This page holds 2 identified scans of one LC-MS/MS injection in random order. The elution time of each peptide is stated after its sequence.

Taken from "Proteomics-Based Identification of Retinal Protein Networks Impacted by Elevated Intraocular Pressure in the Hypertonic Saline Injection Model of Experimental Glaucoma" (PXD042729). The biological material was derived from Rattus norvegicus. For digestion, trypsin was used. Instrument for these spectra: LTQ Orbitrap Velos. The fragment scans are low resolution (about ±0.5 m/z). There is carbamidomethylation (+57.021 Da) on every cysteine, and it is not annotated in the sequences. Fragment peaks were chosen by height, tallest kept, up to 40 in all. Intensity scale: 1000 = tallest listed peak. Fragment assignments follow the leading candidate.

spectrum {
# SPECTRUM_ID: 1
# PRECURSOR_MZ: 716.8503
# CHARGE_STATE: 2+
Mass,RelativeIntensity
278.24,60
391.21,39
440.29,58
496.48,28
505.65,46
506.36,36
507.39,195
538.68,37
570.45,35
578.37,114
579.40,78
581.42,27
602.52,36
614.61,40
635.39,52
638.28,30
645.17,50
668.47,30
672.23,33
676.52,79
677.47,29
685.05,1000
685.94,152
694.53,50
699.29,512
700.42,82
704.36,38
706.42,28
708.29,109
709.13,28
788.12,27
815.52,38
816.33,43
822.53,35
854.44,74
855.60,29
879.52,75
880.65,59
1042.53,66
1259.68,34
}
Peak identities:
ion	m/z
b2+	278.24
b3+	391.21
y7++	440.29
y9++	578.37
y4+	579.40
y10++	635.39
y5-H2O+	676.52
y5+	694.53
y6+	822.53
b7+	854.44
b7+ M+1	855.60
y7+	879.52
y8+	1042.53
Proposed sequence: YNLYGKDM(ox)KER (prob. 0.99)
Retention time: 7.3 min

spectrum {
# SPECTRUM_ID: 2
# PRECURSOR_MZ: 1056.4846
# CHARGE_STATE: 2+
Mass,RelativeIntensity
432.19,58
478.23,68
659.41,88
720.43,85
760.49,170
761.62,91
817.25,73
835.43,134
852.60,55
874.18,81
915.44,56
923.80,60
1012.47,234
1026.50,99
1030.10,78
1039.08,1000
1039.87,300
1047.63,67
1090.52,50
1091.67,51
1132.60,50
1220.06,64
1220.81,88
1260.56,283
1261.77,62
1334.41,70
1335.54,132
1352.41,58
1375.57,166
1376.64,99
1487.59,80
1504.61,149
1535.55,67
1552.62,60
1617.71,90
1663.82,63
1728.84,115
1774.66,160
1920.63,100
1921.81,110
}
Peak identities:
ion	m/z
y4+	432.19
b4-NH3+	478.23
y6+	659.41
b6-NH3+	720.43
y7+	760.49
y7+ M+1	761.62
b7-NH3+	835.43
y16++	923.80
precursor-H2O++	1047.63
b9-H2O+	1090.52
y10+	1132.60
y11+	1260.56
b11-H2O+	1334.41
b11-NH3+	1335.54
b11+	1352.41
y12+	1375.57
y12+ M+1	1376.64
y13-NH3+	1487.59
y13+	1504.61
b13-NH3+	1535.55
b13+	1552.62
y14+	1617.71
b14-NH3+	1663.82
y15-NH3+	1728.84
Proposed sequence: QHTQLEDQQEDTVQEGAR (prob. 0.99)
Retention time: 12.5 min